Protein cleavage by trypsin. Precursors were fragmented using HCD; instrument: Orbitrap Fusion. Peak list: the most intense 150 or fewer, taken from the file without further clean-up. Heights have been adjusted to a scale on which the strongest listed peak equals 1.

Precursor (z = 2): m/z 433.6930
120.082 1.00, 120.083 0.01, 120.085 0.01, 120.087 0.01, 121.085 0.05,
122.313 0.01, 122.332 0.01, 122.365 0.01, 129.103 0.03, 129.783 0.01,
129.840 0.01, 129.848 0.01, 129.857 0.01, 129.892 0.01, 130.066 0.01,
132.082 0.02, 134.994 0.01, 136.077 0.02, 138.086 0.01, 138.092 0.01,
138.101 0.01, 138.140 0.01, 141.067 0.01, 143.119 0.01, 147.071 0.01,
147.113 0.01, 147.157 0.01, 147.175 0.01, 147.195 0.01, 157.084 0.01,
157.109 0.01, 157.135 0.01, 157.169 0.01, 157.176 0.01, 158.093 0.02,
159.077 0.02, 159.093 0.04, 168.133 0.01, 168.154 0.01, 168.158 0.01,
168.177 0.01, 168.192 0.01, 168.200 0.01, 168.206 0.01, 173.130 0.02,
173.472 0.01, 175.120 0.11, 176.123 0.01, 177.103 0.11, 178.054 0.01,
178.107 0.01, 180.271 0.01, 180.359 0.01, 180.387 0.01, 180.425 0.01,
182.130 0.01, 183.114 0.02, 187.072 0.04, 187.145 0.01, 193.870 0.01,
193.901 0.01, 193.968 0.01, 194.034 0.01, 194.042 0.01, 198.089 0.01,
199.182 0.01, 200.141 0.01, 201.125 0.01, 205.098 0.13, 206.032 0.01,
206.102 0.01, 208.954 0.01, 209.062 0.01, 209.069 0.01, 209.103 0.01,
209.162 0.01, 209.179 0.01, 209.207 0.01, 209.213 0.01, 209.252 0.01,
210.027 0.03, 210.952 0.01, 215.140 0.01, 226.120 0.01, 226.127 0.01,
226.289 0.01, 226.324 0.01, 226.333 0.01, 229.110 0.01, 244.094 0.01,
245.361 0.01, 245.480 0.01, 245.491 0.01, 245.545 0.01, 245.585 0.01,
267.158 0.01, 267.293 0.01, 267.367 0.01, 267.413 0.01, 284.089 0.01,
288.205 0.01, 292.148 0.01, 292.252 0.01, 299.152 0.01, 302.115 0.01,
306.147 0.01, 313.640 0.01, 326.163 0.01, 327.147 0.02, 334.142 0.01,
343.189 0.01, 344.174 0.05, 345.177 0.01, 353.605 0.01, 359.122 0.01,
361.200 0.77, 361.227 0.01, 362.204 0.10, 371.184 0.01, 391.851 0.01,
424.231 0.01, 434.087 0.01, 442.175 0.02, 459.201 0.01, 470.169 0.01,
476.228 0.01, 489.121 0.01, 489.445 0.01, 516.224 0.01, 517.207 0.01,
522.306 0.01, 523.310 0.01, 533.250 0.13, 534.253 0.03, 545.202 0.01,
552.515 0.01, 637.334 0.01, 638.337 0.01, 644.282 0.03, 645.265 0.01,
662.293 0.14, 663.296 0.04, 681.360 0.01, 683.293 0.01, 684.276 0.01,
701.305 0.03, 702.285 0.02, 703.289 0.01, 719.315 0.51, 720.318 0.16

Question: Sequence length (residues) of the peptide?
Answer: 7 residues.

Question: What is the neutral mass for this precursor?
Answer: 865.371 Da. Working: subtract the proton mass 1.00728 from the m/z, then multiply by 2.

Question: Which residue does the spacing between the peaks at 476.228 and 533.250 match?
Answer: The gap equals 57.022 and corresponds to glycine (G), which has a residue mass of 57.021.

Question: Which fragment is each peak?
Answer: 175.120 [y1]; 361.200 [y2]; 476.228 [y3]; 533.250 [y4]; 662.293 [y5]; 719.315 [y6]; 205.098 [b2]; 334.142 [b3]; 157.109 [y1-H2O]; 158.093 [y1-NH3]; 343.189 [y2-H2O]; 344.174 [y2-NH3]; 459.201 [y3-NH3]; 516.224 [y4-NH3]; 644.282 [y5-H2O]; 645.265 [y5-NH3]; 701.305 [y6-H2O]; 702.285 [y6-NH3]; 177.103 [a2]; 306.147 [a3]; 159.077 [internal-GE-CO]; 187.072 [internal-GE]; 244.094 [internal-GEG]; 302.115 [internal-DW]; 359.122 [internal-GEGD]; 120.082 [immonium F]; 159.093 [immonium W]; 176.123 [y1 iso1]; 178.107 [a2 iso1]; 206.102 [b2 iso1]; 345.177 [y2-NH3 iso1]; 362.204 [y2 iso1]; 534.253 [y4 iso1]; 663.296 [y5 iso1]; 703.289 [y6-NH3 iso1]; 720.318 [y6 iso1]

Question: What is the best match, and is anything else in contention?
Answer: FGEGDWR
Confidence: very high, 99%
Could also be: none close

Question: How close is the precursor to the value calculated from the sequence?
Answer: The calculated m/z equals 433.6932; accordingly, the error equals -0.5 ppm.